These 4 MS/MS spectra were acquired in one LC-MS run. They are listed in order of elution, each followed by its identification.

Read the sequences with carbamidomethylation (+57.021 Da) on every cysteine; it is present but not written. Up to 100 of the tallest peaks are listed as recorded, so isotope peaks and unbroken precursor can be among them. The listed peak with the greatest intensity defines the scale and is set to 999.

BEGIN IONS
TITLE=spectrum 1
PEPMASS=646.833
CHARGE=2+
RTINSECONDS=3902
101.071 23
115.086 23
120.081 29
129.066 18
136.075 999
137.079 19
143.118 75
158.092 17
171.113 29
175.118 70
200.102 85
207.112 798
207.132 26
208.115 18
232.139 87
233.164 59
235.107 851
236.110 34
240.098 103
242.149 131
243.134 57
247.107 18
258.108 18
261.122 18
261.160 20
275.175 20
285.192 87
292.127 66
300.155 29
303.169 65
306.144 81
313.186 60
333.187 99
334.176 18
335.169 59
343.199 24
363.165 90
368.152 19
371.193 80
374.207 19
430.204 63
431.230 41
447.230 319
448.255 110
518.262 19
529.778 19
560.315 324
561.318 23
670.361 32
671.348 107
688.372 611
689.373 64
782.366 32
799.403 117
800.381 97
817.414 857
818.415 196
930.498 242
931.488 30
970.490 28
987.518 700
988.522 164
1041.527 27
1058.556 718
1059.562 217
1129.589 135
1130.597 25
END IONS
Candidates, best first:
1. YAAGLEQLNTGR (0.99)
Elemental formula: C55H89N17O19; Matched intensity: 92%
Fragment annotation: 101.071 is Imm-Q, 129.066 is int(AG), 136.075 is Imm-Y, 137.079 is Imm-Y isotope, 143.118 is int(GL-CO), 158.092 is y1-NH3, 171.113 is int(GL), 175.118 is y1, 200.102 is int(AAG), 207.112 is a2, 208.115 is a2 isotope, 232.139 is y2, 235.107 is b2, 236.110 is b2 isotope, 240.098 is int(EQ-H2O), 242.149 is int(QL), 243.134 is int(LE), 258.108 is int(EQ), 300.155 is int(GLE), 306.144 is b3, 313.186 is int(AAGL), 333.187 is y3, 335.169 is a4, 363.165 is b4, 371.193 is int(LEQ), 430.204 is y4-NH3, 447.230 is y4, 529.778 is y10 2+, 560.315 is y5, 561.318 is y5 isotope, 670.361 is y6-H2O, 671.348 is y6-NH3, 688.372 is y6, 689.373 is y6 isotope, 799.403 is y7-H2O, 800.381 is y7-NH3, 817.414 is y7, 818.415 is y7 isotope, 930.498 is y8, 970.490 is y9-NH3, 987.518 is y9, 988.522 is y9 isotope, 1041.527 is y10-NH3, 1058.556 is y10, 1059.562 is y10 isotope, 1129.589 is y11, 1130.597 is y11 isotope

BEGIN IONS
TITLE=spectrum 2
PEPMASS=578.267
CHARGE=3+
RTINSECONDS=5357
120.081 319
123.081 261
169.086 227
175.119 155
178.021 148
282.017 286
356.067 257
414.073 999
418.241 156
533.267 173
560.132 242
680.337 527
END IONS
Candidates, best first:
1. EYVDAM[+15.9949]QSLFDATAR (0.90)
Elemental formula: C74H113N19O27S; Matched intensity: 35%
Fragment annotation: 120.081 is Imm-F, 175.119 is y1, 418.241 is y4, 533.267 is y5, 680.337 is y6

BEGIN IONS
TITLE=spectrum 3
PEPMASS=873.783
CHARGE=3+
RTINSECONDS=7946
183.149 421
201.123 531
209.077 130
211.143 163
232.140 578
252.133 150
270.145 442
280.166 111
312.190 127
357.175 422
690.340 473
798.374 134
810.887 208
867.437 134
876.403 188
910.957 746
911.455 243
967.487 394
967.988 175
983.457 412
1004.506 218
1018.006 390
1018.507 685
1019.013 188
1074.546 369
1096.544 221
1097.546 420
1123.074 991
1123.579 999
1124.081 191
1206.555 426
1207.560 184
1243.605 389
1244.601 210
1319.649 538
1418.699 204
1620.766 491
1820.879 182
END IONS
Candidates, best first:
1. LSSSPLTLSISDVLSDKADELTDGR (0.99)
Elemental formula: C110H187N29O44; Matched intensity: 77%
Fragment annotation: 183.149 is int(PL-CO), 201.123 is b2, 211.143 is int(PL), 232.140 is y2, 270.145 is b3-H2O, 312.190 is int(PLT), 357.175 is b4-H2O, 690.340 is y6, 810.887 is y15 2+, 867.437 is y16 2+, 876.403 is y8, 967.487 is y18 2+, 967.988 is y18 2+ isotope, 1004.506 is y9, 1018.006 is y19 2+, 1018.507 is y19 2+ isotope, 1019.013 is y19 2+ 2nd isotope, 1074.546 is y20 2+, 1123.074 is y21 2+, 1123.579 is y21 2+ isotope, 1124.081 is y21 2+ 2nd isotope, 1206.555 is y11, 1207.560 is y11 isotope, 1319.649 is y12, 1418.699 is y13, 1620.766 is y15, 1820.879 is y17
Probably mixed in: SSLNTFLNAFTYPDR [z=2] - 798.374 is y6, 983.457 is y8, 1096.544 is y9, 1243.605 is y10

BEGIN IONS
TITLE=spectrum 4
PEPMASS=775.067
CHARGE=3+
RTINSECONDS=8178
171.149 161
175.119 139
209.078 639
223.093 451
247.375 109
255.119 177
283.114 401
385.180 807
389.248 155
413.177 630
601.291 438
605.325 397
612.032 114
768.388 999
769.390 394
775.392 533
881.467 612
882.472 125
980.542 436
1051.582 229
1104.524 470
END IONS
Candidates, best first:
1. VVGYENLVDDPAAVLYTDTLR (0.90)
Elemental formula: C104H163N25O35; Matched intensity: 49%
Fragment annotation: 171.149 is a2, 175.119 is y1, 389.248 is y3, 605.325 is y5, 768.388 is y6, 769.390 is y6 isotope, 881.467 is y7, 882.472 is y7 isotope, 980.542 is y8, 1051.582 is y9, 1104.524 is b10

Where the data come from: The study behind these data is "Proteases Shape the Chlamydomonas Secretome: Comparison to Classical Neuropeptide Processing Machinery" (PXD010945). Source species: Chlamydomonas reinhardtii. Conditions of this sample: material: soluble secretome of mating gametes; extract: SDS-PAGE gel slice, tryptic digest. Digestion was done with trypsin. Acquisition instrument: Orbitrap Fusion.